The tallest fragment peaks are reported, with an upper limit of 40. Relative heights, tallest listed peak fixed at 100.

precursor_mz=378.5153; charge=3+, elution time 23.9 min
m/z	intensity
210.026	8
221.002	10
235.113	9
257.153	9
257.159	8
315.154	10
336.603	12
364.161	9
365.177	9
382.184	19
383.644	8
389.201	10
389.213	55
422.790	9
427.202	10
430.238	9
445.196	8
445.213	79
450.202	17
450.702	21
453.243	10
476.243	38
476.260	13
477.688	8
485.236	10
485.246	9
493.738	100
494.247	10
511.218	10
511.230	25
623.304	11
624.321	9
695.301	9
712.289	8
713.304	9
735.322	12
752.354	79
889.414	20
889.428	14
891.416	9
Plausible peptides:
* FPHEFSGGQK (0.99)
Mods: none; Elemental formula: C52H72N14O15; Mass error: -5.4 ppm; Intensity explained: 61%; Cleavages seen: 6 of 9; Protein: Glucose import ATP-binding protein GlcV (NEF87_000727, A0ABY6HNI6); Location: 166-175; Order not shown by the fragments: G7-K10
Peak identities: 389.213 [y4], 476.243 [y5 +S], 623.304 [y6 +F], 752.354 [y7 +E], 889.414 [y8 +H], 445.213 [y8++], 493.738 [y9++ +P], 382.184 [b3 +FPH], 511.230 [b4 +E], 257.159 [y2-H2O], 735.322 [y7-NH3], 364.161 [b6-H2O++]

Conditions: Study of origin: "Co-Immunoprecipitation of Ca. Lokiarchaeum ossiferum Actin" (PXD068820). Sample origin: Candidatus Lokiarchaeum ossiferum. Cleaved with trypsin. Instrument | timsTOF HT.